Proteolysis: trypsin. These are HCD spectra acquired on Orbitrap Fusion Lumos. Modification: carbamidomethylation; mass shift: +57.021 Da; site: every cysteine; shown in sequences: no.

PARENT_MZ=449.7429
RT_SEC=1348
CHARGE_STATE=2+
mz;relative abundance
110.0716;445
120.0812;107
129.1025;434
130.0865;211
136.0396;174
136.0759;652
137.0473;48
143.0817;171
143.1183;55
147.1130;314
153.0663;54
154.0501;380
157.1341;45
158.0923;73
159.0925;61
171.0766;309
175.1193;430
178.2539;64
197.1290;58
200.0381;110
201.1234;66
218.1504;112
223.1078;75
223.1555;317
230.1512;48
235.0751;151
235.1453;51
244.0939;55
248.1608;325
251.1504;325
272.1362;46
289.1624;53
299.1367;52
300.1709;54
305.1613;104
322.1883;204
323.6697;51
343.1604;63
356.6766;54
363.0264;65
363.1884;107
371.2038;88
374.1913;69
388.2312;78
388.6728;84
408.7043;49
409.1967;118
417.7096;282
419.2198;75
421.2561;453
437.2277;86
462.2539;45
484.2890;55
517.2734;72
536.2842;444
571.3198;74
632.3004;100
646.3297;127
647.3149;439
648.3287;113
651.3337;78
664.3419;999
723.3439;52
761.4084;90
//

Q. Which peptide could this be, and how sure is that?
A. HLWVN(deam)TK
Match confidence: confident, 99%

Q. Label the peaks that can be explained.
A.
147.1130 → y1
248.1608 → y2
363.1884 → y3
462.2539 → y4
648.3287 → y5
761.4084 → y6
251.1504 → b2
437.2277 → b3
651.3337 → b5
129.1025 → y1-H2O
130.0865 → y1-NH3
230.1512 → y2-H2O
419.2198 → b3-H2O
223.1555 → a2
110.0716 → immonium H
159.0925 → immonium W

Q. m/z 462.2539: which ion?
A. The signal at m/z 462.2539 corresponds to y4, namely the last 4 residues (VNTK), charge 1+.

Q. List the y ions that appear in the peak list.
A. y1, y2, y3, y4, y5 and y6.

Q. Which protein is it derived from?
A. BREX system P-loop protein BrxC (Moth_2242, Q2RGB0), residues 91 to 97; number of other genes with the same peptide: 1.